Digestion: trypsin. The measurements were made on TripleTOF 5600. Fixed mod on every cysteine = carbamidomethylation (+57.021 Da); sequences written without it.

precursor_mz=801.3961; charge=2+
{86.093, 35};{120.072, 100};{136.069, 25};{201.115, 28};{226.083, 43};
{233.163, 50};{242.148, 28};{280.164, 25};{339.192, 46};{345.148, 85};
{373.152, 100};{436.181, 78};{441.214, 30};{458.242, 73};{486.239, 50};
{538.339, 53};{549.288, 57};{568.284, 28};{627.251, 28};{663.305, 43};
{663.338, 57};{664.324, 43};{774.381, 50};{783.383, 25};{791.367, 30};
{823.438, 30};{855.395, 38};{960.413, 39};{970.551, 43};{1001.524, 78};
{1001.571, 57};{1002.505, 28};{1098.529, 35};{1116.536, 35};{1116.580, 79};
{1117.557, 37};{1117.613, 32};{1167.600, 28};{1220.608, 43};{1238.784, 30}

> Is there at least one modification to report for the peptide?
Yes, it bears cyclisation to pyroglutamate on the N-terminus.

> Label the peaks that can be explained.
226.08 = b2 | 373.15 = b3 | 436.18 = y3 | 458.24 = a4 | 486.24 = b4 | 663.31 = y5 | 791.37 = y6 | 1001.52 = y8 | 1098.53 = y9-H2O | 1116.54 = y9

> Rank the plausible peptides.
(-17.03)-QNFIDPLQNLCEK, confident, 99%

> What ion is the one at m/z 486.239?
m/z 486.239 = b4; the first 4 residues (QNFI), charge 1+.

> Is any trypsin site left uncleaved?
Count: 0.

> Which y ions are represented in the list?
y3, y5, y6, y8 and y9.

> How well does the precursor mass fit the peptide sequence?
Expected m/z 801.3850; deviation +13.8 ppm.